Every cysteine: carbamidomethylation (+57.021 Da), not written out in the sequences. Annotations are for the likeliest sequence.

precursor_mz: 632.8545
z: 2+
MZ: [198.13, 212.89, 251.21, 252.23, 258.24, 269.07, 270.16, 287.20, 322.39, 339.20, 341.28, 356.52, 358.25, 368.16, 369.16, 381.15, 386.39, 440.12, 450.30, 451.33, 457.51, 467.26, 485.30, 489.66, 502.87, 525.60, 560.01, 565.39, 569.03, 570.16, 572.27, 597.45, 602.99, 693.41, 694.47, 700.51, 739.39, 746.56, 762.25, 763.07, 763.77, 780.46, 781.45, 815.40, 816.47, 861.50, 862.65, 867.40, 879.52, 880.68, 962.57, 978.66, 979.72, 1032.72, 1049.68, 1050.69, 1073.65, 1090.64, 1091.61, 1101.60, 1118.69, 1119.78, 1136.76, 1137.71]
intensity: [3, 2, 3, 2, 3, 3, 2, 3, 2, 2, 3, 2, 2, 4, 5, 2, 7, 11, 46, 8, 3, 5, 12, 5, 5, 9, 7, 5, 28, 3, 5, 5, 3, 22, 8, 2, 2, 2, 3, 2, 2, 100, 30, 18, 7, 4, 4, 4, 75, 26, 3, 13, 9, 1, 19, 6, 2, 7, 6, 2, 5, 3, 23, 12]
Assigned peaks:
450.30 → y3+
565.39 → y4+
693.41 → y6+
780.46 → y7+
879.52 → y8+
440.12 → y8++
978.66 → y9+
1049.68 → y10+
525.60 → y10++
1136.76 → y11+
569.03 → y11++
287.20 → b3+
386.39 → b4+
485.30 → b5+
572.27 → b6+
700.51 → b8+
815.40 → b9+
962.57 → b10+
1090.64 → b11+
861.50 → y8-H2O+
1118.69 → y11-H2O+
198.13 → b2-H2O+
269.07 → b3-H2O+
368.16 → b4-H2O+
369.16 → b4-NH3+
467.26 → b5-H2O+
1073.65 → b11-NH3+
457.51 → a5+
451.33 → y3+ isotope
694.47 → y6+ isotope
781.45 → y7+ isotope
816.47 → b9+ isotope
880.68 → y8+ isotope
979.72 → y9+ isotope
1050.69 → y10+ isotope
1091.61 → b11+ isotope
1119.78 → y11-H2O+ isotope
1137.71 → y11+ isotope
Peptide call: KSAVVSAGDFKR
Estimated confidence: 0.99
Mods: none
Elemental formula: C55H93N17O17
Cleavages seen: 10 of 11
Protein match: Large ribosomal subunit protein bL35 (rpmI, P55874)
Location: 46-57
Protein's organism: Bacillus subtilis
Neutral mass: 1263.694 Da
Residues whose order the peaks leave open: A7-G8

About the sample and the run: The sample was taken from Bacillus subtilis subsp. subtilis str. 168. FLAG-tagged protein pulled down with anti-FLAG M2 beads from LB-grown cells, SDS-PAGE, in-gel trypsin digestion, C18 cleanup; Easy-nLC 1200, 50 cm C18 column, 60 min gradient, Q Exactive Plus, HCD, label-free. Experimental condition: strain: 168; material: cells; medium: LB; extract: anti-FLAG affinity pull-down, in-gel tryptic digest. The peptides result from digestion with trypsin. The peptides were measured on Q Exactive Plus. Fragment masses are of low resolution, good to about 0.5 m/z.